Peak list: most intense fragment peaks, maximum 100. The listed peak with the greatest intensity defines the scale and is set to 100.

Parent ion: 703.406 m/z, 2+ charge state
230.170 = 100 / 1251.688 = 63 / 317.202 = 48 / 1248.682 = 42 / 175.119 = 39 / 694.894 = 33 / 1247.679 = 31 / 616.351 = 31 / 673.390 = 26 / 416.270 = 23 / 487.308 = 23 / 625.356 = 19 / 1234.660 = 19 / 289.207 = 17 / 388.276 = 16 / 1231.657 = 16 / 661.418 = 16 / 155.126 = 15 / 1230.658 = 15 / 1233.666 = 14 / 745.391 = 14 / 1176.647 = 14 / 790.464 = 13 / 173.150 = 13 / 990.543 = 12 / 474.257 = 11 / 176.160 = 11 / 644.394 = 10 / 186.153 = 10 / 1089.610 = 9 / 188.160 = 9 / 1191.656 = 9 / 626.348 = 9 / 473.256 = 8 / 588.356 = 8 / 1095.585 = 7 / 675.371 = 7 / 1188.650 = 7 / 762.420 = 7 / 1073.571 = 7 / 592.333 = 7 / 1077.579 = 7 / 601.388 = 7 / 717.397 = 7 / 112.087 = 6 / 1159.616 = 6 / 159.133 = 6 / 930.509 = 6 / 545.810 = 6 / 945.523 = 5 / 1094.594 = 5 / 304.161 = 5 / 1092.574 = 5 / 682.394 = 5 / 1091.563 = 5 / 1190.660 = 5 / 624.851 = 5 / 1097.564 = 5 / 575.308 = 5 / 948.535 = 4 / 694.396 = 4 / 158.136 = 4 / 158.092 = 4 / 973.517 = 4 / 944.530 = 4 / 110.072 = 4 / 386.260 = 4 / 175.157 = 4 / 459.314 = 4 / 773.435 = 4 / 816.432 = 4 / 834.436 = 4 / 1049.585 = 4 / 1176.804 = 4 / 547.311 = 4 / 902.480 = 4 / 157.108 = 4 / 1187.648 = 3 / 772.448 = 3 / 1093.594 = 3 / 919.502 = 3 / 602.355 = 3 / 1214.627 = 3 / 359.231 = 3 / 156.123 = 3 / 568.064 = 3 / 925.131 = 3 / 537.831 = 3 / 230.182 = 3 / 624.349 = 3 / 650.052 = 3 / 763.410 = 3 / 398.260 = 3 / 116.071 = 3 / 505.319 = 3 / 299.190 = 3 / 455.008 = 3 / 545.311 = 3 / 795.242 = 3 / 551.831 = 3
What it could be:
#1 [+229.1629]-SVAEEK[+229.1629]ER	99%
PTMs: a TMT 6/10/11-plex tag on the N-terminus and a TMT 6/10/11-plex tag on K6
Molecular formula: C54[13C]8H106N14[15N]2O20
Theoretical neutral mass: 1404.7978 Da
Share of listed intensity explained: 45%
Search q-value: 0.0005
Organism: Pisum sativum
Neutral mass: 1404.797 Da
Stretches of unproven order: none
Peak labels:
| m/z | ion |
|---|---|
| 112.09 | immonium R-NH3 |
| 157.11 | y(1)-H2O |
| 158.09 | y(1)-NH3 |
| 175.12 | y(1) |
| 230.17 | intact tag |
| 289.21 | a(1) |
| 304.16 | y(2) |
| 317.20 | b(1) |
| 388.28 | a(2) |
| 398.26 | b(2)-H2O |
| 416.27 | b(2) |
| 459.31 | a(3) |
| 487.31 | b(3) |
| 545.31 | y(7)^2+ |
| 551.83 | b(6)^2+ |
| 588.36 | a(4) |
| 616.35 | b(4) |
| 644.39 | y(3)-NH3 |
| 661.42 | y(3) |
| 694.40 | parent-H2O^2+ |
| 694.89 | parent-NH3^2+ |
| 717.40 | a(5) |
| 745.39 | b(5) |
| 772.45 | y(4)-H2O |
| 773.44 | y(4)-NH3 |
| 790.46 | y(4) |
| 902.48 | y(5)-NH3 |
| 919.50 | y(5) |
| 973.52 | y(6)-NH3 |
| 990.54 | y(6) |
| 1089.61 | y(7) |

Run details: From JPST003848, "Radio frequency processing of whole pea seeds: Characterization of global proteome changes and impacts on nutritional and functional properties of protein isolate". Material from Lathyrus oleraceus subsp. oleraceus was analysed. Conditions of this sample: material: seed protein isolate. The protease here was trypsin. Instrument: Q Exactive; fragmentation: HCD.